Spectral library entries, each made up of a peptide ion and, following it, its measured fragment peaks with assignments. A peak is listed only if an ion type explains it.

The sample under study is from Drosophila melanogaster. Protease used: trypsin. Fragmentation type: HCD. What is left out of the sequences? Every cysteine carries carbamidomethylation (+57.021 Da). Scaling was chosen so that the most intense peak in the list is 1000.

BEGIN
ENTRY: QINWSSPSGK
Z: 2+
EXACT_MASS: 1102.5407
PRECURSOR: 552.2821
# Ion m/z;Relative intensity;label
101.072;184;a1
129.103;1000;y1-H2O
130.087;197;y1-NH3
147.113;337;y1
159.092;395;Imm-W
185.093;126;internal-SP
204.136;252;y2
214.156;676;a2
224.140;235;b2-H2O
225.124;127;b2-NH3
242.152;138;b2
273.135;85;y6-NH3²⁺
291.168;119;y3
301.131;128;internal-NW
338.184;170;b3-H2O
339.168;192;b3-NH3
356.196;96;b3
370.210;170;y4-H2O
388.220;804;y4
475.254;471;y5
543.274;175;precursor-H2O²⁺
543.777;182;precursor-H2O²⁺ M+1
562.285;750;y6
748.367;330;y7
845.384;102;y8-NH3
862.409;792;y8
END
Chance of being right: 0.99

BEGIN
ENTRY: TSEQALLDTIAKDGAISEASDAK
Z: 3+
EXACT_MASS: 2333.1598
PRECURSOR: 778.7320
# Ion m/z;Relative intensity;label
101.072;202;Imm-Q
102.056;407;Imm-E
129.103;732;y1-H2O
130.087;178;y1-NH3
147.113;346;y1
161.093;834;a2
171.077;659;b2-H2O
189.088;851;b2
199.072;235;internal-SE-H2O
200.140;266;y2-H2O
215.140;212;internal-TI
217.083;328;internal-SE
218.151;807;y2
240.099;472;internal-EQ-H2O
258.109;331;internal-EQ
300.120;663;b3-H2O
311.136;375;internal-EQA-H2O
312.156;193;internal-LDT-H2O
318.131;216;b3
329.147;188;internal-EQA
330.167;276;internal-LDT
333.177;166;y3
345.142;195;internal-SEQ
401.205;185;internal-DTIA
413.242;234;internal-ALLD
420.211;281;y4
446.190;226;b4
491.248;366;y5
499.217;173;b5-H2O
517.228;363;b5
620.292;178;y6
631.818;178;y13²⁺
707.323;1000;y7
738.883;245;y15²⁺
739.384;317;y15²⁺ M+1
796.398;460;y16²⁺
820.409;495;y8
852.940;664;y17²⁺
909.482;627;y18²⁺
945.001;768;y19²⁺
948.468;605;y10
1000.520;302;y20-NH3²⁺
1009.030;244;y20²⁺
1063.494;849;y11
1073.552;319;y21²⁺
1191.589;475;y12
1262.628;604;y13
END
Chance of being right: 0.99

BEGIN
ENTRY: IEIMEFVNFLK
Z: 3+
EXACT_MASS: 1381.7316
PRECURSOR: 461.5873
# Ion m/z;Relative intensity;label
102.056;97;Imm-E
120.082;1000;Imm-F
129.103;260;y1-H2O
130.087;120;y1-NH3
147.114;242;y1
215.140;200;a2
234.125;181;internal-NF-CO
243.136;451;b2
245.133;102;internal-IM
260.198;284;y2
261.093;96;internal-ME
262.120;168;internal-NF
356.220;241;b3
361.189;154;internal-FVN
374.177;156;internal-EIM
407.267;168;y3
503.220;129;internal-EIME
504.285;144;y4-NH3
521.311;372;y4
620.381;297;y5
END
Chance of being right: 0.99

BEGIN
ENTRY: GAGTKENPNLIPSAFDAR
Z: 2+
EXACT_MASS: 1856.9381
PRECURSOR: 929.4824
# Ion m/z;Relative intensity;label
175.120;82;y1
230.151;35;internal-TK
246.157;540;y2
269.126;27;b4-H2O
287.136;99;b4
372.188;23;internal-KEN
397.222;58;b5-H2O
415.231;41;b5
508.254;55;y4
526.264;133;b6-H2O
544.275;176;b6
640.308;57;b7-H2O
641.291;55;b7-NH3
658.318;267;b7
666.321;36;y6
746.351;30;y7-NH3
755.371;26;b8
763.377;1000;y7
786.416;36;y14²⁺
869.418;23;b9
876.461;225;y8
920.970;84;precursor-NH3²⁺
965.472;35;b10-NH3
982.498;76;b10
989.546;69;y9
1067.587;23;a11
1077.569;29;b11-H2O
1078.564;81;b11-NH3
1095.584;215;b11
1103.584;51;y10
1200.642;650;y11
1314.686;219;y12
1443.730;123;y13
1444.730;128;y13 M+1
1612.804;27;b16
1613.799;35;b16 M+1
END
Chance of being right: 0.99